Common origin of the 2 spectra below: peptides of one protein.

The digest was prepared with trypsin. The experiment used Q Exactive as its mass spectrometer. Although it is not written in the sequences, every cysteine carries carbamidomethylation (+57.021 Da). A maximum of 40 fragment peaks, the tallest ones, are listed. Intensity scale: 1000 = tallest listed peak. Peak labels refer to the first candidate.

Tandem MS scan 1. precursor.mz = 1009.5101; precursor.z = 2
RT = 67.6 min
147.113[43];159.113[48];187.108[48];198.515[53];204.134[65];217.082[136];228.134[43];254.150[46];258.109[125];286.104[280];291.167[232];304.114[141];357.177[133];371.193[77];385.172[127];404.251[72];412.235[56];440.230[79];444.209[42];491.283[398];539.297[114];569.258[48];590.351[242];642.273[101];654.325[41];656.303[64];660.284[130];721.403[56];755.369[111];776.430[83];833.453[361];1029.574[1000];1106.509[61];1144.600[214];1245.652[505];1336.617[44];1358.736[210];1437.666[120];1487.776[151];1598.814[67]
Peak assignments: 147.113 (y1+) | 204.134 (y2+) | 291.167 (y3+) | 404.251 (y4+) | 491.283 (y5+) | 590.351 (y6+) | 776.430 (y7+) | 833.453 (y8+) | 1029.574 (y10+) | 1144.600 (y11+) | 1245.652 (y12+) | 1358.736 (y13+) | 1487.776 (y14+) | 217.082 (b2+) | 304.114 (b3+) | 660.284 (b6+) | 187.108 (y2-NH3+) | 1598.814 (y15-NH3+) | 286.104 (b3-H2O+) | 385.172 (b4-H2O+) | 642.273 (b6-H2O+) | 228.134 (internal VQ) | 254.150 (internal PVG) | 258.109 (internal QE) | 357.177 (internal VQE) | 371.193 (internal QEI) | 440.230 (internal PVGW) | 444.209 (internal SVQE) | 539.297 (internal PVGWV)
Peptide: TDSVQEITDPVGWVSISGK
Confidence in the match: near certain, 99%
Other candidates: none

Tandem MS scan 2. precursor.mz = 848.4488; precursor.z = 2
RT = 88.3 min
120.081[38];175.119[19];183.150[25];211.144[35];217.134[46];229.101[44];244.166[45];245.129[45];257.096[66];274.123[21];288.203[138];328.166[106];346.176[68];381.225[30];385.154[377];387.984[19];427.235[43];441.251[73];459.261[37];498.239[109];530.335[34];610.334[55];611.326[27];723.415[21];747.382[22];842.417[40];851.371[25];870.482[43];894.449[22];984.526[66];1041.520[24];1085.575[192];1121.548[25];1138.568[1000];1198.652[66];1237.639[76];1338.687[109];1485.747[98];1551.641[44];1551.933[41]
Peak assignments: 175.119 (y1+) | 288.203 (y2+) | 747.382 (y6+) | 894.449 (y7+) | 1041.520 (y8+) | 1138.568 (y9+) | 1237.639 (y10+) | 1338.687 (y11+) | 1485.747 (y12+) | 211.144 (b2+) | 459.261 (b4+) | 1121.548 (y9-NH3+) | 441.251 (b4-H2O+) | 183.150 (a2+) | 217.134 (internal PF-CO) | 245.129 (internal PF) | 328.166 (internal PFT-H2O) | 346.176 (internal PFT) | 120.081 (immonium F)
Peptide: LPFTVPFFGWTDLR
Confidence in the match: near certain, 99%
Other candidates: none

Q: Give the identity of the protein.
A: Membrane protein insertase YidC (yidC, A0A0B7GU02, Treponema phagedenis).

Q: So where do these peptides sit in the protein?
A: TDSVQEITDPVGWVSISGK (260-278), LPFTVPFFGWTDLR (503-516).

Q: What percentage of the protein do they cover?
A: A total of 33 of 609 residues (5%).